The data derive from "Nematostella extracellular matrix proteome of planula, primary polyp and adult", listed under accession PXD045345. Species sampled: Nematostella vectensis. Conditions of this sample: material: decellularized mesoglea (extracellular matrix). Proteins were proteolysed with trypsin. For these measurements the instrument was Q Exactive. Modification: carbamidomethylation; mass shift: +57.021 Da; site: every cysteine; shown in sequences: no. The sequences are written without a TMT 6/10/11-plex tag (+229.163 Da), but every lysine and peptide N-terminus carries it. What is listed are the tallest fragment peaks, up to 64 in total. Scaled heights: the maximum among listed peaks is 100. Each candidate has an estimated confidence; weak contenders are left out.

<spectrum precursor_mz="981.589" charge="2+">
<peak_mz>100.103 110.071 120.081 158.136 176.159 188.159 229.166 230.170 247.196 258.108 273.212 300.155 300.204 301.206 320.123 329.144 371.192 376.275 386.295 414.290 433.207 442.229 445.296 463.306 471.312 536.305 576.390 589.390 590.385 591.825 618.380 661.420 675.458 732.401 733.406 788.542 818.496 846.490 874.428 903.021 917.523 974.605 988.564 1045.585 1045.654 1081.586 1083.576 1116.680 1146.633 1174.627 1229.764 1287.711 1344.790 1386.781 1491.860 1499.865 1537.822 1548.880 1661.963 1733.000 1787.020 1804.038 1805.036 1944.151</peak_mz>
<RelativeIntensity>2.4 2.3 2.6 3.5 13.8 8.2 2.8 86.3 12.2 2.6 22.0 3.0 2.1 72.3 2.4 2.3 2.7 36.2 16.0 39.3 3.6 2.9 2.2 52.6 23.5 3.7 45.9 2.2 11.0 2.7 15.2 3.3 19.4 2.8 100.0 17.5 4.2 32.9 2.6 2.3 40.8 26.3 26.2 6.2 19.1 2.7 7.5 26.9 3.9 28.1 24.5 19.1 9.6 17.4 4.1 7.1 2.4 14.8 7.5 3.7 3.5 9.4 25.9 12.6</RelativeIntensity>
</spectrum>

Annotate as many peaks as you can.
m/z 376.275: y(1)
m/z 463.306: y(2)
m/z 576.390: y(3)
m/z 675.458: y(4)
m/z 788.542: y(5)
m/z 974.605: y(7)
m/z 1116.680: y(9)
m/z 1229.764: y(10)
m/z 1344.790: y(11)
m/z 1491.860: y(12)
m/z 1548.880: y(13)
m/z 1661.963: y(14)
m/z 301.206: b(1)
m/z 414.290: b(2)
m/z 471.312: b(3)
m/z 618.380: b(4)
m/z 733.406: b(5)
m/z 846.490: b(6)
m/z 917.523: b(7)
m/z 988.564: b(8)
m/z 1045.585: b(9)
m/z 1174.627: b(10)
m/z 1287.711: b(11)
m/z 1386.781: b(12)
m/z 1499.865: b(13)
m/z 445.296: y(2)-H2O
m/z 273.212: a(1)
m/z 386.295: a(2)
m/z 590.385: a(4)
m/z 818.496: a(6)
m/z 1146.633: a(10)
m/z 258.108: int(AGE)
m/z 300.155: int(DIA)
m/z 320.123: int(GFD)
m/z 329.144: int(AAGE)
m/z 371.192: int(DIAA)
m/z 433.207: int(IGFD)
m/z 120.081: immonium F
m/z 230.170: tag ion

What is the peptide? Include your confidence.
AIGFDIAAGELVLSK
Confidence in the match: 0.99
Lower-ranked matches: nothing close

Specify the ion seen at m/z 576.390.
It is y(3) at m/z 576.390: the last 3 residues (LSK), charge 1+.

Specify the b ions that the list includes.
b1, b2, b3, b4, b5, b6, b7, b8, b9, b10, b11, b12 and b13.

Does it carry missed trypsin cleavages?
None were missed.

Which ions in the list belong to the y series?
y1, y2, y3, y4, y5, y7, y9, y10, y11, y12, y13 and y14.